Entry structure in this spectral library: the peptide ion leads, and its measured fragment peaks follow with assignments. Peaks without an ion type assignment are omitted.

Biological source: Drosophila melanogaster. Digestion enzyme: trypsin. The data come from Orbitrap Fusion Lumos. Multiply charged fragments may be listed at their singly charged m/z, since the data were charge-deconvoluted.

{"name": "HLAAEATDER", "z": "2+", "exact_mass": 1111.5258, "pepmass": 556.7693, "Mz": [110.071, 175.119, 223.156, 251.150, 304.163, 591.271, 791.348, 862.391, 975.479], "height": [19, 14, 37, 37, 37, 11, 14, 100, 25], "annotation": ["imm H", "y1", "a2", "b2", "y2", "y5", "y7", "y8", "y9"]}
Estimated probability: 0.99

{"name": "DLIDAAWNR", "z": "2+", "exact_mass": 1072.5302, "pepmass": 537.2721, "Mz": [201.124, 229.120, 475.245, 546.282, 617.316, 732.349, 845.431], "height": [90, 57, 25, 18, 42, 100, 42], "annotation": ["a2", "b2", "y3", "y4", "y5", "y6", "y7"]}
Estimated probability: 0.99

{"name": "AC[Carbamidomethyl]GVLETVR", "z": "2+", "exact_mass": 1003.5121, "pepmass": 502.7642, "Mz": [175.119, 204.079, 232.075, 289.097, 375.233, 617.363, 716.429, 773.452], "height": [15, 8, 17, 13, 10, 41, 10, 100], "annotation": ["y1", "a2", "b2", "b3", "y3", "y5", "y6", "y7"]}
Estimated probability: 0.98

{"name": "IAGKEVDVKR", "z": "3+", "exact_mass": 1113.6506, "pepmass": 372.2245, "Mz": [157.133, 158.093, 175.119, 185.129, 201.644, 257.160, 303.214, 315.168, 364.208, 386.203, 402.283, 499.288, 500.279, 517.308, 616.377, 727.416, 745.421, 873.518, 930.540, 1001.575], "height": [15, 4, 51, 8, 17, 8, 18, 6, 6, 21, 31, 5, 5, 33, 67, 8, 100, 14, 18, 33], "annotation": ["a2", "y1-NH3", "y1", "b2", "y3++", "internal AGK", "y2", "internal GKE", "y6-H2O++", "internal AGKE", "y3", "b5", "y4-NH3", "y4", "y5", "y6-H2O", "y6", "y7", "y8", "y9"]}
Estimated probability: 0.99

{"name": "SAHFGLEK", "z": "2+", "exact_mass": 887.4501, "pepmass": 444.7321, "Mz": [102.055, 110.071, 129.102, 130.086, 131.081, 147.113, 159.076, 258.145, 276.157, 278.125, 296.136, 401.216, 500.226, 593.330, 613.312, 730.390], "height": [12, 33, 37, 26, 24, 43, 10, 21, 16, 20, 44, 13, 16, 59, 16, 100], "annotation": ["imm E", "imm H", "y1-H2O", "y1-NH3", "a2", "y1", "b2", "y2-H2O", "y2", "b3-H2O", "b3", "y7++", "b5", "y5", "b6", "y6"]}
Estimated probability: 0.99